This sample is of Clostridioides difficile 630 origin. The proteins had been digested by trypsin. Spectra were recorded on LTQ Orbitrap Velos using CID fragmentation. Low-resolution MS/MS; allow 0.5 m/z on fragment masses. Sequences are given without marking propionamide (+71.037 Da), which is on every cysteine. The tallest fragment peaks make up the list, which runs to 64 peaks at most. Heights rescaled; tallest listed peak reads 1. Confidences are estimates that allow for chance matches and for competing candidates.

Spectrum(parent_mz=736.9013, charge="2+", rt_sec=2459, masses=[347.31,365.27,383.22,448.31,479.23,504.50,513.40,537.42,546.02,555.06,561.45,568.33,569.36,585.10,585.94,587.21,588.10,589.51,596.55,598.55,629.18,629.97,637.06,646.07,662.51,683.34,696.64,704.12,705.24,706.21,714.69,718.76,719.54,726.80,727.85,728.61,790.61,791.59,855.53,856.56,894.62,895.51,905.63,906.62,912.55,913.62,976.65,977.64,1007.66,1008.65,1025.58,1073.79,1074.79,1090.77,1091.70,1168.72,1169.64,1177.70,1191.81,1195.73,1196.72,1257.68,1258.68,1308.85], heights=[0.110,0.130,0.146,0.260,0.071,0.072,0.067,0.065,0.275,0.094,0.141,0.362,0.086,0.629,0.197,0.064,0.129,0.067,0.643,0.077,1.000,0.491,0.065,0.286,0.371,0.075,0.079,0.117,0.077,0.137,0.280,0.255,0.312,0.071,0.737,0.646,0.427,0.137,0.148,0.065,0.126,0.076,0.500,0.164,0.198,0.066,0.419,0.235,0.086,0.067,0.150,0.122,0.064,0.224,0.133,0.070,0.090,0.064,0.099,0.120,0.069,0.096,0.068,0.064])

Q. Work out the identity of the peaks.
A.
347.31  y3 +SIK
448.31  y4 +T
561.45  y5 +I
662.51  y6 +T
790.61  y7 +K
905.63  y8 +D
976.65  y9 +A
1090.77  y10 +N
546.02  y10++
1191.81  y11 +T
596.55  y11++
646.07  y12++ +V
383.22  b4
568.33  b6 +NA
683.34  b7 +D
912.55  b9 +KT
1025.58  b10 +I
513.40  b10++
637.06  y12-H2O++
365.27  b4-H2O
479.23  b5-H2O
1007.66  b10-H2O
1195.73  b12-H2O
1308.85  b13-H2O
727.85  prec-H2O++
569.36  b6 isotope
791.59  y7 isotope
906.62  y8 isotope
913.62  b9 isotope
977.64  y9 isotope
1091.70  y10 isotope

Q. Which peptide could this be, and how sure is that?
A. [Gln->pyro-Glu]-QAVTNADKTITSIK [99%]